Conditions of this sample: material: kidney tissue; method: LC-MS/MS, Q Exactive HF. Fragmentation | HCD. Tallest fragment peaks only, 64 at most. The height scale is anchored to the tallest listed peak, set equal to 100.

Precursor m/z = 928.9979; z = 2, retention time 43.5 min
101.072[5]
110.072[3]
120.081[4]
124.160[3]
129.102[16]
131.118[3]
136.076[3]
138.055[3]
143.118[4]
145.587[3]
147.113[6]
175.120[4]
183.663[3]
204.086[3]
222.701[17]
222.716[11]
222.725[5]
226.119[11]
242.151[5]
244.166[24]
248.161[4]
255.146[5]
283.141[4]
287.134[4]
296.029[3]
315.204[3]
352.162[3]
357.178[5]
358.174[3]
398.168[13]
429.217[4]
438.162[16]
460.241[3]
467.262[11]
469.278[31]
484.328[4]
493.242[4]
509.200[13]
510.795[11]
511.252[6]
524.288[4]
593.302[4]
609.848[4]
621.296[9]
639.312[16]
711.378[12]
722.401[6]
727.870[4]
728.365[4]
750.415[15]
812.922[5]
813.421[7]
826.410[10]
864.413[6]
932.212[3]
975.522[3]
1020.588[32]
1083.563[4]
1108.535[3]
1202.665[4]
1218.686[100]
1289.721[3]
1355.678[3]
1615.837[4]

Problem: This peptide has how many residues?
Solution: Its length is 19 residues.

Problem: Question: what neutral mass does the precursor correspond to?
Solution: 1855.981 Da = 2 × (m/z − 1.00728).

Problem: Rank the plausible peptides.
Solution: LQDGPGAPTPVLNQPGAPK
Probability correct: 99%

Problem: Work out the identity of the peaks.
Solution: Q immonium at 101.072 | y1-H2O at 129.102 | y1 at 147.113 | internal QP at 226.119 | b2 at 242.151 | y2 at 244.166 | internal QPG at 283.141 | y3 at 315.204 | b3 at 357.178 | internal QDGP at 398.168 | y5 at 469.278 | b5-H2O at 493.242 | y10²⁺ at 510.795 | b5 at 511.252 | y12²⁺ at 609.848 | b7-H2O at 621.296 | b7 at 639.312 | y7 at 711.378 | y15²⁺ at 722.401 | y10 at 1020.588 | y12 at 1218.686 | y13 at 1289.721 | y17 at 1615.837
Probably mixed in: SAQAPQAPGDNHVVPVLR (2+, m/z 928.49): y1 at 175.120 | b3 at 287.134 | b4 at 358.174 | y4 at 484.328 | y11 at 1202.665